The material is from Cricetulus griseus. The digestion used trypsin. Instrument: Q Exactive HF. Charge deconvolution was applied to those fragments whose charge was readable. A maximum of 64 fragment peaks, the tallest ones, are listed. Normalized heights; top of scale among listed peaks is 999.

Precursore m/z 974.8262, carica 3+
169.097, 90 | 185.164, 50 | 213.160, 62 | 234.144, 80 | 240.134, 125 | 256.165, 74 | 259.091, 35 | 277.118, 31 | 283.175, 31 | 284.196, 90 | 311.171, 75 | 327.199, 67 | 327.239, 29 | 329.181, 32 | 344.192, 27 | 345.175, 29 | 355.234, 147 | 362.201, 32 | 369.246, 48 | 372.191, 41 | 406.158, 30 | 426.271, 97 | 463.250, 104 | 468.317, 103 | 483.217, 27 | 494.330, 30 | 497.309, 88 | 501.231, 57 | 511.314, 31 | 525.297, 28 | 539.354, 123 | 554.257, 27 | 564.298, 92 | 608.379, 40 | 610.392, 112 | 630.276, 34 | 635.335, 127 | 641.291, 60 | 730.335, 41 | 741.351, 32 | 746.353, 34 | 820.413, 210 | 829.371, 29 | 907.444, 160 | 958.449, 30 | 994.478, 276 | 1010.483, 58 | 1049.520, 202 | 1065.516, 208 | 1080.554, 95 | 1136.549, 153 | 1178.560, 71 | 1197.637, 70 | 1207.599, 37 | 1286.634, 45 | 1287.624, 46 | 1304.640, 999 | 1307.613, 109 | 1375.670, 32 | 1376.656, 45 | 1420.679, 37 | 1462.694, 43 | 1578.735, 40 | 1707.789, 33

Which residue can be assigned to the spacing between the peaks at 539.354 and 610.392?
Measured gap 71.038 versus residue mass 71.037: a match to alanine (A).

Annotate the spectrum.
internal AP = 169.097 | a2 = 185.164 | b2 = 213.160 | y2 = 234.144 | internal APA = 240.134 | internal LAA = 256.165 | b3 = 284.196 | internal APAA = 311.171 | internal AALA = 327.199 | a4 = 327.239 | y3-H2O = 344.192 | y3-NH3 = 345.175 | b4 = 355.234 | y3 = 362.201 | y4 = 463.250 | b5 = 468.317 | b6 = 539.354 | y5 = 564.298 | b7 = 610.392 | y6 = 635.335 | y8 = 820.413 | y9 = 907.444 | y10 = 994.478 | y11 = 1065.516 | y12 = 1136.549 | b14-H2O = 1197.637 | y13 = 1207.599 | y14-H2O = 1286.634 | y14-NH3 = 1287.624 | y14 = 1304.640 | y15 = 1375.670

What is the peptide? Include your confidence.
VLAALAASTGSSSVASSSAPAAASSGQATTQSK
Confidence in the match: 99%

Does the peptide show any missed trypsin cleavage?
None.